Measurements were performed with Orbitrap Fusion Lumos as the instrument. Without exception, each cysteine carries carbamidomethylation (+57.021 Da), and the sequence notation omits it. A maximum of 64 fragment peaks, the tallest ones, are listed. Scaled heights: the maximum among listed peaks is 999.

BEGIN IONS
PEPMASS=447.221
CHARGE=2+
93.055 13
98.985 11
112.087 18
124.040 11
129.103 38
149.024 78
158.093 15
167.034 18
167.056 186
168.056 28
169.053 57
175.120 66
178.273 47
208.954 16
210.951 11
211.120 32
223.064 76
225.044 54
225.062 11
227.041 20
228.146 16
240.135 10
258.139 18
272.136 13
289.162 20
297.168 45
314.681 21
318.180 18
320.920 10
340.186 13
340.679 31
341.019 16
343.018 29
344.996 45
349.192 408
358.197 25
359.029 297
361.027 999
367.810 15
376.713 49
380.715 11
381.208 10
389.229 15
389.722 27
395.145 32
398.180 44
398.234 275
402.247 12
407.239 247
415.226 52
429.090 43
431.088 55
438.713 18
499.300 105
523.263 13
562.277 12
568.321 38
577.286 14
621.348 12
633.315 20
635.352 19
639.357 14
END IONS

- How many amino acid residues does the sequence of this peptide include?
  A total of 7 residues.

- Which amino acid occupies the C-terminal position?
  Arginine [R].

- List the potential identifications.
    RGT[Phospho]PINR (0.99)

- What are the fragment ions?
  398.23 precursor-H3PO4++, 499.30 y4, 175.12 y1, 297.17 b3-H3PO4, 395.15 b3, 289.16 y2, 112.09 immonium R-NH3, 438.71 precursor-NH3++, 158.09 y1-NH3, 639.36 y6-H3PO4, 272.14 y2-NH3, 402.25 y3, 621.35 b6-H3PO4